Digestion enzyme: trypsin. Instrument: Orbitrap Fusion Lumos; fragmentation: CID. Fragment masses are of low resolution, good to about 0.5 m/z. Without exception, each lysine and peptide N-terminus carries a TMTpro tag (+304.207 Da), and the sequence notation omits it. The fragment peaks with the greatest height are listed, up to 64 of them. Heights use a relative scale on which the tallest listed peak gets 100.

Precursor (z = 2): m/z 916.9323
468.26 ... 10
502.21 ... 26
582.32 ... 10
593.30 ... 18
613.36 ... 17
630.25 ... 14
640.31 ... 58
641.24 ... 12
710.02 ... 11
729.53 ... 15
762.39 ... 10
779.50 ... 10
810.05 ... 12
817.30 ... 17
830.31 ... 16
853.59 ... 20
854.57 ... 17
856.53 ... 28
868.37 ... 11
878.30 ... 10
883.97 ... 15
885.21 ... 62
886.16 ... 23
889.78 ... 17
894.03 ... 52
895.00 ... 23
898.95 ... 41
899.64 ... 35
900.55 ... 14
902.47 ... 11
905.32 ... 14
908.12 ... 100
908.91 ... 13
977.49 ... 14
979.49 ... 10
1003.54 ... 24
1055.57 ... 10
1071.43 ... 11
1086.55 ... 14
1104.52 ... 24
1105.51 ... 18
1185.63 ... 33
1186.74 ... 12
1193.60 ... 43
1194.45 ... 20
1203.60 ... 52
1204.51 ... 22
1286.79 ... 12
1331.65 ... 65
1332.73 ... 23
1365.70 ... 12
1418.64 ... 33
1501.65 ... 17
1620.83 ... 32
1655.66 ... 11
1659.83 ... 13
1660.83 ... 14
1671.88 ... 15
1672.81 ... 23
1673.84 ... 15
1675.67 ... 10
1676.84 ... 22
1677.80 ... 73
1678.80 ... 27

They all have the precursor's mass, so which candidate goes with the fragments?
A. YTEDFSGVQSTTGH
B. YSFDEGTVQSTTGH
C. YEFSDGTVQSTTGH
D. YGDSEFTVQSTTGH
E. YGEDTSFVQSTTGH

D, YGDSEFTVQSTTGH.

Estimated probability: 99%
Labelled peaks: 502.21: y5, 630.25: y6, 830.31: y8, 977.49: y9, 1193.60: y11, 1365.70: y13, 468.26: b1, 640.31: b3, 856.53: b5, 1003.54: b6, 1104.52: b7, 1203.60: b8, 1331.65: b9, 1418.64: b10, 1620.83: b12, 1677.80: b13, 613.36: y6-NH3, 1086.55: b7-H2O, 1185.63: b8-H2O, 1501.65: b11-H2O, 1659.83: b13-H2O, 908.12: precursor-H2O(2+), 641.24: b3+i, 1105.51: b7+i, 1186.74: b8-H2O+i, 1194.45: y11+i, 1204.51: b8+i, 1332.73: b9+i, 1660.83: b13-H2O+i, 1678.80: b13+i